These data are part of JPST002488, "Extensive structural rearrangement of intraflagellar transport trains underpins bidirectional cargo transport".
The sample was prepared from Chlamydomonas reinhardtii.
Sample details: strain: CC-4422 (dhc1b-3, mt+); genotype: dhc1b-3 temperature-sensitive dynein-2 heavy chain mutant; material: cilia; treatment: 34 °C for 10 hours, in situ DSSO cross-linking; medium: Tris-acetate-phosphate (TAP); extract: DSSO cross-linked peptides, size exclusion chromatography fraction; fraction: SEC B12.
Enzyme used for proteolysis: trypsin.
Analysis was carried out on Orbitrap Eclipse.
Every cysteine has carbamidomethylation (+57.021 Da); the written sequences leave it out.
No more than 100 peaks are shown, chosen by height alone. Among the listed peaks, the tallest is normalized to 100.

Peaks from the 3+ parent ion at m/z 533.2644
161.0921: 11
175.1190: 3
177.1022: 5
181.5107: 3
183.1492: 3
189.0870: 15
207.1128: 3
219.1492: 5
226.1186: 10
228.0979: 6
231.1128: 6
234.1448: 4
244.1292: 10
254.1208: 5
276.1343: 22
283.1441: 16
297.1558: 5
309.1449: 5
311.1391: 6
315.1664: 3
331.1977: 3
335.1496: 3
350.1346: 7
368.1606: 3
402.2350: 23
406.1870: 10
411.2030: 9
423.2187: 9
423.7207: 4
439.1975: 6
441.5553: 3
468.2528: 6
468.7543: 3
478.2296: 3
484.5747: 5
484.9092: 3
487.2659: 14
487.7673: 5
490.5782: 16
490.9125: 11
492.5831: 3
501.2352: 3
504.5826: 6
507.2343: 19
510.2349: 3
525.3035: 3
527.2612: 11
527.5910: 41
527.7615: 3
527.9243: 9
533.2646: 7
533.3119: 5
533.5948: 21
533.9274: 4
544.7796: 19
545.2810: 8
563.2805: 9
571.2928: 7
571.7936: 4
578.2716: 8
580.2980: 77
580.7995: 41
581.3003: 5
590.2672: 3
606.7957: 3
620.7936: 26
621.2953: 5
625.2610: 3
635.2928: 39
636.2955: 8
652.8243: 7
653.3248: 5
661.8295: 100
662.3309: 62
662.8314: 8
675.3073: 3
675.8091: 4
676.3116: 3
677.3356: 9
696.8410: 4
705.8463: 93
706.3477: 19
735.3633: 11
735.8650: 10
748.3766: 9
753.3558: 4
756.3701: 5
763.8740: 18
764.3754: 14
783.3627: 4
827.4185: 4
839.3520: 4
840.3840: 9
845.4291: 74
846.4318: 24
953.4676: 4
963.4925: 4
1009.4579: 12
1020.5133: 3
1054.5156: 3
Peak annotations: 175.12 is y1 +R; 335.15 is y2 +C; 406.19 is y3 +A; 507.23 is y4 +T; 254.12 is y4++; 578.27 is y5 +A; 635.29 is y6 +G; 748.38 is y7 +I; 845.43 is y8 +P; 423.22 is y8++; 487.27 is y9++ +K; 544.78 is y10++ +D; 580.30 is y11++ +A; 661.83 is y12++ +Y; 441.56 is y12+++; 735.36 is y13++ +F; 490.58 is y13+++; 763.87 is y14++ +G; 276.13 is b3 +AGF; 439.20 is b4 +Y; 510.23 is b5 +A; 625.26 is b6 +D; 753.36 is b7 +K; 963.49 is b9 +PI; 1020.51 is b10 +G; 309.14 is y6-H2O++; 827.42 is y8-H2O; 571.29 is y11-H2O++; 652.82 is y12-H2O++; 411.20 is a4; 527.26 is p-H2O+++; 527.59 is p-NH3+++; 533.26 is p+++; 244.13 is internal DK; 283.14 is internal FY-CO; 311.14 is internal FY; 315.17 is internal ADK; 350.13 is internal YAD; 368.16 is internal GFY; 478.23 is internal YADK; 423.72 is y8++ isotope; 487.77 is y9++ isotope; 490.91 is y13+++ isotope; 527.92 is p-NH3+++ isotope; 545.28 is y10++ isotope; 571.79 is y11-H2O++ isotope; 580.80 is y11++ isotope; 581.30 is y11++ 2nd isotope; 636.30 is y6 isotope; 653.32 is y12-H2O++ isotope; 662.33 is y12++ isotope; 662.83 is y12++ 2nd isotope; 735.87 is y13++ isotope; 764.38 is y14++ isotope; 846.43 is y8 isotope
Peptide: AGFYADKPIGATACR (near certain)
Theoretical neutral mass: 1596.7719 Da
Error: -0.3 ppm
Share of listed intensity explained: 68%
Bonds covered: 14 of 14
From protein: Tyrosine-protein kinase ephrin type A/B receptor-like domain-containing protein (CHLRE_06g309900v5, A0A2K3DRK8)
Observed mass: 1596.771 Da
Stretches of unproven order: none
Likely interfering peptide: STGLDATLGHEDPASK, charge 3, m/z 533.59; its peaks: 189.09 is b2; 234.14 is y2; 402.24 is y4; 783.36 is y7; 840.38 is y8; 953.47 is b10; 1054.52 is y10